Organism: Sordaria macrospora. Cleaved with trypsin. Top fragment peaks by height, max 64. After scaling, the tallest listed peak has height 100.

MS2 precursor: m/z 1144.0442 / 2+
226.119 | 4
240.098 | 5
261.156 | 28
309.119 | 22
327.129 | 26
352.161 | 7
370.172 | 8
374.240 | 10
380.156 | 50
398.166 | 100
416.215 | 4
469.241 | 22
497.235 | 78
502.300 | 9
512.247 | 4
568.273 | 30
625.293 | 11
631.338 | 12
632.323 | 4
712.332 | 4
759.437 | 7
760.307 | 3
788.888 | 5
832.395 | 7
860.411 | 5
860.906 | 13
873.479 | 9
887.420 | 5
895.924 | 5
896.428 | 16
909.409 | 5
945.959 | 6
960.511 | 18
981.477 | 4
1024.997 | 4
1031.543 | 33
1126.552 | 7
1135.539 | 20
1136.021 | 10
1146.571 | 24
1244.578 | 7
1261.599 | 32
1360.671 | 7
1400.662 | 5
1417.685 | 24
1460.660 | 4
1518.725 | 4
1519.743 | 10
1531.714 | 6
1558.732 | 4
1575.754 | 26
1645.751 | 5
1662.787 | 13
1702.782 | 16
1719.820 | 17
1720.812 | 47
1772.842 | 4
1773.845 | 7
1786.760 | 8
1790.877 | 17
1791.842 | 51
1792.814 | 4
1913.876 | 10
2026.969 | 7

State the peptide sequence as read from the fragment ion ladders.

The neutral mass of the precursor (m/z 1144.0442, 2+) is 2286.074 Da.

y ladder as read from the C-terminus, with water plus a proton (19.018) as the base:
y2 261.156: +242.138 = a gap that could be E + L/I, or K + N
y3 374.240: +113.084 = L/I
y4 502.300: +128.060 = Q
y5 631.338: +129.038 = E
y6 759.437: +128.099 = K
y7 873.479: +114.042 = N
y8 960.511: +87.032 = S
y9 1031.543: +71.032 = A
y10 1146.571: +115.028 = D
y11 1261.599: +115.028 = D
y12 1360.671: +99.072 = V
y13 1417.685: +57.014 = G
y14 1518.725: +101.040 = T
y15 1575.754: +57.029 = G
y16 1662.787: +87.033 = S
y17 1719.820: +57.033 = G
y18 1790.877: +71.057 = A
Going from the last y ion to the whole peptide (MH+): 496.20 = an unread stretch

b ladder, read from the N-terminal end, beginning with a proton (1.007):
b(n) 240.098: +239.091 = an unread stretch
b(n) 327.129: +87.031 = S
b(n) 398.166: +71.037 = A
b(n) 497.235: +99.069 = V
b(n) 568.273: +71.038 = A
b(n) 625.293: +57.020 = G
b(n) 712.332: +87.039 = S

Reading, N- to C-terminus: {239.091}SAVAGSGTGVDDASNKEQL{242.138} (unresolved stretches are given as masses). I and L are not distinguished.

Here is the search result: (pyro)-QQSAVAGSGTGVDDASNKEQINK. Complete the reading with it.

Gap 239.091 -> (pyro)-QQ (239.091)
Gap 242.138 -> NK (242.138)
The peptide's calculated mass is 2286.072 Da.

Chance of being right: 99%
Peak assignments: 240.098 (b(2)) | 261.156 (y(2)) | 309.119 (b(3)-18) | 327.129 (b(3)) | 370.172 (a(4)) | 374.240 (y(3)) | 380.156 (b(4)-18) | 398.166 (b(4)) | 469.241 (a(5)) | 497.235 (b(5)) | 502.300 (y(4)) | 568.273 (b(6)) | 625.293 (b(7)) | 631.338 (y(5)) | 712.332 (b(8)) | 759.437 (y(6)) | 860.411 (y(17)^2) | 873.479 (y(7)) | 887.420 (y(18)-17^2) | 895.924 (y(18)^2) | 909.409 (b(11)-18) | 960.511 (y(8)) | 1031.543 (y(9)) | 1135.539 (precursor-17^2) | 1146.571 (y(10)) | 1244.578 (y(11)-17) | 1261.599 (y(11)) | 1360.671 (y(12)) | 1400.662 (y(13)-17) | 1417.685 (y(13)) | 1518.725 (y(14)) | 1558.732 (y(15)-17) | 1575.754 (y(15)) | 1645.751 (y(16)-17) | 1662.787 (y(16)) | 1702.782 (y(17)-17) | 1719.820 (y(17)) | 1772.842 (y(18)-18) | 1773.845 (y(18)-17) | 1790.877 (y(18)) | 1913.876 (b(20))